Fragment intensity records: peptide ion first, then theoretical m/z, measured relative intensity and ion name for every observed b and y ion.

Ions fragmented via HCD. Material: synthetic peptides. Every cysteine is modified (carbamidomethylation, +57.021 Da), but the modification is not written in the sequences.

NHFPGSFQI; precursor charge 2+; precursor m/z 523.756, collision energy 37
moz=132.102 y=21 ion=y1, moz=252.109 y=73 ion=b2, moz=260.160 y=5 ion=y2, moz=277.130 y=2 ion=b5++, moz=399.178 y=100 ion=b3
moz=553.252 y=8 ion=b5, moz=640.284 y=18 ion=b6, moz=787.352 y=4 ion=b7, moz=915.411 y=3 ion=b8

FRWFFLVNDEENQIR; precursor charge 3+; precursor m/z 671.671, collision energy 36
moz=175.119 y=31 ion=y1, moz=288.203 y=18 ion=y2, moz=304.177 y=10 ion=b2, moz=416.262 y=10 ion=y3, moz=490.256 y=4 ion=b3
moz=530.305 y=42 ion=y4, moz=637.325 y=32 ion=b4, moz=659.347 y=50 ion=y5, moz=784.393 y=77 ion=b5, moz=788.390 y=52 ion=y6
moz=897.477 y=95 ion=b6, moz=903.417 y=35 ion=y7, moz=996.545 y=25 ion=b7, moz=1017.460 y=100 ion=y8, moz=1116.528 y=12 ion=y9

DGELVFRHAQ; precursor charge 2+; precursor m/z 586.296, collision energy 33
moz=147.076 y=79 ion=y1, moz=173.056 y=24 ion=b2, moz=218.114 y=22 ion=y2, moz=302.098 y=100 ion=b3, moz=329.675 y=3 ion=y5++
moz=355.172 y=15 ion=y3, moz=379.209 y=9 ion=y6++, moz=409.214 y=3 ion=b7++, moz=415.182 y=36 ion=b4, moz=435.751 y=22 ion=y7++
moz=477.743 y=25 ion=b8++, moz=500.272 y=8 ion=y8++, moz=511.274 y=22 ion=y4, moz=513.262 y=18 ion=b9++, moz=514.251 y=6 ion=b5
moz=528.783 y=21 ion=y9++, moz=658.342 y=75 ion=y5, moz=757.410 y=59 ion=y6, moz=817.420 y=12 ion=b7, moz=870.494 y=22 ion=y7
moz=954.479 y=8 ion=b8, moz=999.537 y=2 ion=y8, moz=1025.516 y=5 ion=b9, moz=1056.558 y=1 ion=y9

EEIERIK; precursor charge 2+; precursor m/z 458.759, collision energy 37
moz=147.113 y=21 ion=y1, moz=259.092 y=23 ion=b2, moz=260.197 y=8 ion=y2, moz=273.174 y=2 ion=y4++, moz=329.716 y=16 ion=y5++
moz=394.237 y=2 ion=y6++, moz=416.298 y=40 ion=y3, moz=545.341 y=98 ion=y4, moz=657.320 y=8 ion=b5, moz=658.425 y=100 ion=y5
moz=787.467 y=18 ion=y6

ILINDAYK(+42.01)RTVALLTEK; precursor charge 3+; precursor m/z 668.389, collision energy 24
moz=227.175 y=19 ion=b2, moz=340.259 y=2 ion=b3, moz=515.816 y=1 ion=y9++, moz=600.869 y=1 ion=y10++, moz=615.846 y=1 ion=b10++
moz=674.408 y=4 ion=y6, moz=682.401 y=4 ion=y11++, moz=717.919 y=7 ion=y12++, moz=775.433 y=8 ion=y13++, moz=832.454 y=44 ion=y14++
moz=888.996 y=100 ion=y15++, moz=945.538 y=20 ion=y16++

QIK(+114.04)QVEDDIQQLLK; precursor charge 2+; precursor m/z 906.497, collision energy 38
moz=147.113 y=90 ion=y1, moz=242.150 y=69 ion=b2, moz=260.197 y=78 ion=y2, moz=373.281 y=61 ion=y3, moz=484.288 y=96 ion=b3
moz=501.340 y=78 ion=y4, moz=629.398 y=61 ion=y5, moz=742.482 y=63 ion=y6, moz=857.509 y=51 ion=y7, moz=972.536 y=49 ion=y8
moz=1070.511 y=20 ion=b8, moz=1101.579 y=90 ion=y9, moz=1183.595 y=10 ion=b9, moz=1200.647 y=100 ion=y10, moz=1311.654 y=72 ion=b10
moz=1328.706 y=36 ion=y11